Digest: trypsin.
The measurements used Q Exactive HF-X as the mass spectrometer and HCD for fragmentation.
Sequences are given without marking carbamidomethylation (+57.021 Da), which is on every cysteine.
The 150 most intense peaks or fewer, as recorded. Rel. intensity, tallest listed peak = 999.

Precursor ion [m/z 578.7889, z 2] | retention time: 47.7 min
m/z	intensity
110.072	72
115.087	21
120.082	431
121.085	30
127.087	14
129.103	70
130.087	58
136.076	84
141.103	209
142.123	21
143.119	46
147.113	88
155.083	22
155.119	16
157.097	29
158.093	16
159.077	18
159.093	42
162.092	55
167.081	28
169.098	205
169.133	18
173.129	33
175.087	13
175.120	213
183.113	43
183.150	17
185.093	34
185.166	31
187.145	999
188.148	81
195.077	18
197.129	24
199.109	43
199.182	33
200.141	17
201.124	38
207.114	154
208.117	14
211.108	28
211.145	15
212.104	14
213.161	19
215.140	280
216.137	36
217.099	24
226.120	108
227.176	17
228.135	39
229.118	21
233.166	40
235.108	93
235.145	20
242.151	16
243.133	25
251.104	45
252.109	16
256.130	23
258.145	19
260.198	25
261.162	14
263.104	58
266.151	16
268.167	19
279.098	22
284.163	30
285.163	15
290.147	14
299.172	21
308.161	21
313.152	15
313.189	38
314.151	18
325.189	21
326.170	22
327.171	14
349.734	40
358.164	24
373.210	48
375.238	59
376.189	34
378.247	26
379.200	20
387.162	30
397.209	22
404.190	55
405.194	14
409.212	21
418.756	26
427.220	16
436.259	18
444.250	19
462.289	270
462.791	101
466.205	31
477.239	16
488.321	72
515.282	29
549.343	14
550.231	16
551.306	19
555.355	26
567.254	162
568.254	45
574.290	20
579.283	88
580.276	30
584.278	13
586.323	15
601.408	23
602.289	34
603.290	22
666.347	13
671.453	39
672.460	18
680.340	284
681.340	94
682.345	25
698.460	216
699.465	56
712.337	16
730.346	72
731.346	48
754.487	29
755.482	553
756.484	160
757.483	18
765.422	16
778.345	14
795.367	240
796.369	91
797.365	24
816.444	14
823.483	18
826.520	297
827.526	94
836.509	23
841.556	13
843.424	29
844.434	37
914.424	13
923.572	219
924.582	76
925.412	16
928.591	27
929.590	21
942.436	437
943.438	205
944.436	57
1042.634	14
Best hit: TLFDLYNDR
Probability: 0.99
Modified residues: none | Mass error: +6.2 ppm | Matched intensity: 42% | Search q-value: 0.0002 | Precursor neutral mass: 1155.563 Da | Residues whose order the peaks leave open: T1-L2
Peaks accounted for: 175.120 [y1], 290.147 [y2], 404.190 [y3], 567.254 [y4], 680.340 [y5], 795.367 [y6], 942.436 [y7], 215.140 [b2], 477.239 [b4], 158.093 [y1-NH3], 387.162 [y3-NH3], 550.231 [y4-NH3], 778.345 [y6-NH3], 925.412 [y7-NH3], 197.129 [b2-H2O], 187.145 [a2], 201.124 [internal DL-CO], 229.118 [internal DL], 233.166 [internal LF-CO], 261.162 [internal LF], 263.104 [internal FD], 376.189 [internal LFD], 120.082 [immonium F], 136.076 [immonium Y], 121.085 [immonium F isotope], 188.148 [a2 isotope], 405.194 [y3 isotope], 568.254 [y4 isotope], 681.340 [y5 isotope], 682.345 [y5 2nd isotope], 796.369 [y6 isotope], 943.438 [y7 isotope], 944.436 [y7 2nd isotope]
Likely interfering peptide: FSPAGPILSIR, charge 2, m/z 579.34; its peaks: 235.108 [b2], 375.238 [y3], 488.321 [y4], 601.408 [y5], 698.460 [y6], 755.482 [y7], 826.520 [y8], 923.572 [y9]